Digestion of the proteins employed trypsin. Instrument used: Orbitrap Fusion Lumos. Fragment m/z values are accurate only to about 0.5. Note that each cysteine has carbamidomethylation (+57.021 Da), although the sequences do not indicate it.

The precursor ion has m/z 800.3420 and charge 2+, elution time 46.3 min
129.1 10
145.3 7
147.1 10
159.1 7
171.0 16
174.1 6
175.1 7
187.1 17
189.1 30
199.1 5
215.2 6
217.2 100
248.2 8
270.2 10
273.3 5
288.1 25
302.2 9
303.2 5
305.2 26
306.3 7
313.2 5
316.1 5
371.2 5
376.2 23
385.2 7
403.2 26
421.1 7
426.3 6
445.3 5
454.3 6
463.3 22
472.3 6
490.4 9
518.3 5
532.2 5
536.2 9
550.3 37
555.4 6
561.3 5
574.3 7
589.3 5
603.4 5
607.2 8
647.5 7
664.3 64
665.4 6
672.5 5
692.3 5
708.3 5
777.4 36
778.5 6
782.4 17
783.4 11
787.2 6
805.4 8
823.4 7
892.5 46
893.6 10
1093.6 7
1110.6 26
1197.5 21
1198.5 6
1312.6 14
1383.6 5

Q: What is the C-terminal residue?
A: Lysine (K).

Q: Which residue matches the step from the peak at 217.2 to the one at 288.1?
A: That is a gap of 70.9, so it matches alanine (A) (residue mass 71.0).

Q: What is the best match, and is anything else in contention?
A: TDADSW[Dioxidation]DINSSAGTK
Chance of being right: 90%
Next best: none close

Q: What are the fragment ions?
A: 217.2 -> b2, 664.3 -> y7, 892.5 -> y9, 550.3 -> y6, 777.4 -> y8, 189.1 -> a2, 305.2 -> y3, 403.2 -> b4, 1110.6 -> y10, 288.1 -> b3, 376.2 -> y4, 463.3 -> y5, 1197.5 -> y11, 1312.6 -> y12, 129.1 -> y1-H2O, 893.6 -> y9 M+1, 270.2 -> b3-H2O, 147.1 -> y1, 490.4 -> b5, 805.4 -> b7-H2O, 248.2 -> y2, 823.4 -> b7, 1093.6 -> y10-NH3, 385.2 -> b4-H2O, 472.3 -> b5-H2O, 665.4 -> y7 M+1, 778.5 -> y8 M+1, 1198.5 -> y11 M+1, 445.3 -> y5-H2O, 708.3 -> b6, 1383.6 -> y13, 692.3 -> y13(2+), 532.2 -> y6-H2O, 199.1 -> b2-H2O

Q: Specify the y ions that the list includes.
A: y1, y2, y3, y4, y5, y6, y7, y8, y9, y10, y11, y12 and y13.

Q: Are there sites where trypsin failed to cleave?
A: Zero missed sites.